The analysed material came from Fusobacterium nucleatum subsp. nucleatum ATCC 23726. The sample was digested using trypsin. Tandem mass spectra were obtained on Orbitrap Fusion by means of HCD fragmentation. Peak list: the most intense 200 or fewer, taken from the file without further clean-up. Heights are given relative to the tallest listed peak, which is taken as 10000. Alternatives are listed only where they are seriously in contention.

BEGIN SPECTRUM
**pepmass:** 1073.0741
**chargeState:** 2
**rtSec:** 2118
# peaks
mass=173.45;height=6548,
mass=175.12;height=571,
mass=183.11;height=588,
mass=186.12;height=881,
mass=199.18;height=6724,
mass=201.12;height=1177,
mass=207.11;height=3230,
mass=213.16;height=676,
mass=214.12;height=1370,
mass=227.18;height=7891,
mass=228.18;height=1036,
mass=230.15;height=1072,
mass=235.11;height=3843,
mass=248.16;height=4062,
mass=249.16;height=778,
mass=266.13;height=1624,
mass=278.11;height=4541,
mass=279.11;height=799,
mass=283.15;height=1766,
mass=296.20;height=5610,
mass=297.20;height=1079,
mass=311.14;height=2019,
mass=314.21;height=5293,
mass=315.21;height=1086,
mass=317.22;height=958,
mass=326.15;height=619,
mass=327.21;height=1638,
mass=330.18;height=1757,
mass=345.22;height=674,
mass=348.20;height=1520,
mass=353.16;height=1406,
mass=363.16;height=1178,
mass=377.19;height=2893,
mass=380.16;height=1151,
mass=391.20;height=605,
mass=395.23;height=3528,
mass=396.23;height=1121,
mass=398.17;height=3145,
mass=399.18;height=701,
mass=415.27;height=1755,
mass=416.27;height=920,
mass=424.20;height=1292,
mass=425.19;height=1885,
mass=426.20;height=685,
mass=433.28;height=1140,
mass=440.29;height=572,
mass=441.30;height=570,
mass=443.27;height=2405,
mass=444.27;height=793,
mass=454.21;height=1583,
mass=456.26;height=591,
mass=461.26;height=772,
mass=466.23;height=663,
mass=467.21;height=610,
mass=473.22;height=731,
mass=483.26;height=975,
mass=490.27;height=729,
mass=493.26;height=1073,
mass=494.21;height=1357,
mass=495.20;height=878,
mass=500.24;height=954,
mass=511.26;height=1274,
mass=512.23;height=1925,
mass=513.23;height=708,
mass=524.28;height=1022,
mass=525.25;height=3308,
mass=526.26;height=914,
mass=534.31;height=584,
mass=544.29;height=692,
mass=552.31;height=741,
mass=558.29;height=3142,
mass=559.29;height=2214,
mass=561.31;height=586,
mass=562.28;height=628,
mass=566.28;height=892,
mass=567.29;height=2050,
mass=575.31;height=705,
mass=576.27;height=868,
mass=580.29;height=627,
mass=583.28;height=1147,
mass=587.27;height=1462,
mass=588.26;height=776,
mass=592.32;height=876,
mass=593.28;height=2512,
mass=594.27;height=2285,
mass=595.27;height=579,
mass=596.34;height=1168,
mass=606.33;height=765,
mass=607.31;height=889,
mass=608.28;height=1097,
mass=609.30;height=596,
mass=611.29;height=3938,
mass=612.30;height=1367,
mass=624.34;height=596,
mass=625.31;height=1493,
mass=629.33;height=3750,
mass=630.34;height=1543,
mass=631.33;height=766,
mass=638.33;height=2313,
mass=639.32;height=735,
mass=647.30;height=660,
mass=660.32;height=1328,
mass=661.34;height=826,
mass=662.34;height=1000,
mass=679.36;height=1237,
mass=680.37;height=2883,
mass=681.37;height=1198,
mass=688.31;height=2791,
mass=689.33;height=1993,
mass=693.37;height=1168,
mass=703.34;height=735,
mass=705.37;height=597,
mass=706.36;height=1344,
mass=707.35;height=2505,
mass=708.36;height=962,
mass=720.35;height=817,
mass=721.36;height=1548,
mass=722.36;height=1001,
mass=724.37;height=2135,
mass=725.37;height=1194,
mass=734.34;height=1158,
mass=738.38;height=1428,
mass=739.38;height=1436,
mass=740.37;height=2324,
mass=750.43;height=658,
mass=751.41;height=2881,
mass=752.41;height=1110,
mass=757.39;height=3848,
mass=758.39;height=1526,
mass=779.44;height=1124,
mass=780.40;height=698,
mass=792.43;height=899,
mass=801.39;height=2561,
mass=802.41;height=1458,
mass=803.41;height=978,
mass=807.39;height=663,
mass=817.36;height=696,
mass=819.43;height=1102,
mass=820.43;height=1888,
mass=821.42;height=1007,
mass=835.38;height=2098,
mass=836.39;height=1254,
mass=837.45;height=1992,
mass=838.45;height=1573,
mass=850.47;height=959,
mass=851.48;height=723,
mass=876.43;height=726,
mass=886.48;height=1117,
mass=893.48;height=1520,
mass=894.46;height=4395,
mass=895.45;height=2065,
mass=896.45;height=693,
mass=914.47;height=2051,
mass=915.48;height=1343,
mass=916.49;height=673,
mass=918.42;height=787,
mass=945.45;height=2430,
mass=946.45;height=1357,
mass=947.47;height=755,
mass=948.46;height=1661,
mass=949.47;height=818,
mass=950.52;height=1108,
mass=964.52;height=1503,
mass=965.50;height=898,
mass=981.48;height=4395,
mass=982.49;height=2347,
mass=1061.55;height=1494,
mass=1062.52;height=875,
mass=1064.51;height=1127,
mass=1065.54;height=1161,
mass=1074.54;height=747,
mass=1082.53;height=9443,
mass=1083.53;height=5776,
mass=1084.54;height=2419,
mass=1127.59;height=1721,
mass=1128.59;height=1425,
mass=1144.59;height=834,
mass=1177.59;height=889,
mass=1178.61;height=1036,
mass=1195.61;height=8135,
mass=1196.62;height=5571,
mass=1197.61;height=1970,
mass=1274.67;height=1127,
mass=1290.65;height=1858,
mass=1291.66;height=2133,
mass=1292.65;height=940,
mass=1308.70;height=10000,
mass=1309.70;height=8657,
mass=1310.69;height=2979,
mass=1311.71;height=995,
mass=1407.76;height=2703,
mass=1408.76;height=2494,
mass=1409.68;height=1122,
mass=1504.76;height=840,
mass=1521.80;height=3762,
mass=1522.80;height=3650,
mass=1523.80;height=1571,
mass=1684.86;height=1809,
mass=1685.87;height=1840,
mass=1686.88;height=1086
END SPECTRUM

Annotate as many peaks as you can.
| m/z | ion |
|---|---|
| 248.16 | y2 |
| 395.23 | y3 |
| 558.29 | y4 |
| 629.33 | y5 |
| 757.39 | y6 |
| 894.46 | y7 |
| 981.48 | y8 |
| 1082.53 | y9 |
| 1195.61 | y10 |
| 1308.70 | y11 |
| 1407.76 | y12 |
| 1521.80 | y13 |
| 1684.86 | y14 |
| 227.18 | b2 |
| 314.21 | b3 |
| 624.34 | b5 |
| 738.38 | b6 |
| 837.45 | b7 |
| 950.52 | b8 |
| 230.15 | y2-H2O |
| 739.38 | y6-H2O |
| 740.37 | y6-NH3 |
| 876.43 | y7-H2O |
| 1064.51 | y9-H2O |
| 1177.59 | y10-H2O |
| 1291.66 | y11-NH3 |
| 1504.76 | y13-NH3 |
| 296.20 | b3-H2O |
| 443.27 | b4-H2O |
| 606.33 | b5-H2O |
| 721.36 | b6-NH3 |
| 819.43 | b7-H2O |
| 820.43 | b7-NH3 |
| 199.18 | a2 |
| 183.11 | internal LS-H2O |
| 186.12 | internal NV-CO |
| 201.12 | internal LS |
| 207.11 | internal SF-CO |
| 213.16 | internal VL |
| 214.12 | internal NV |
| 235.11 | internal SF |
| 266.13 | internal HQ |
| 278.11 | internal YN |
| 283.15 | internal FY-CO |
| 311.14 | internal FY |
| 327.21 | internal NVL |
| 353.16 | internal SHQ |
| 380.16 | internal SFY-H2O |
| 398.17 | internal SFY |
| 440.29 | internal NVLI |
| 490.27 | internal YNVL |
| 228.18 | b2 M+1 |
| 249.16 | y2 M+1 |
| 297.20 | b3-H2O M+1 |
| 315.21 | b3 M+1 |
| 396.23 | y3 M+1 |
| 399.18 | internal SFY M+1 |
| 444.27 | b4-H2O M+1 |
| 630.34 | y5 M+1 |
| 722.36 | b6-NH3 M+1 |
| 758.39 | y6 M+1 |
| 821.42 | b7-NH3 M+1 |
| 838.45 | b7 M+1 |
| 895.45 | y7 M+1 |
| 896.45 | y7 M+2 |
| 982.49 | y8 M+1 |
| 1083.53 | y9 M+1 |
| 1084.54 | y9 M+2 |
| 1178.61 | y10-H2O M+1 |
| 1196.62 | y10 M+1 |
| 1309.70 | y11 M+1 |
| 1408.76 | y12 M+1 |
| 1522.80 | y13 M+1 |
| 1523.80 | y13 M+2 |
| 1685.87 | y14 M+1 |
| 1686.88 | y14 M+2 |

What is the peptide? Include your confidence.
{"LLSFYNVLITSHQAYFTK": "99%"}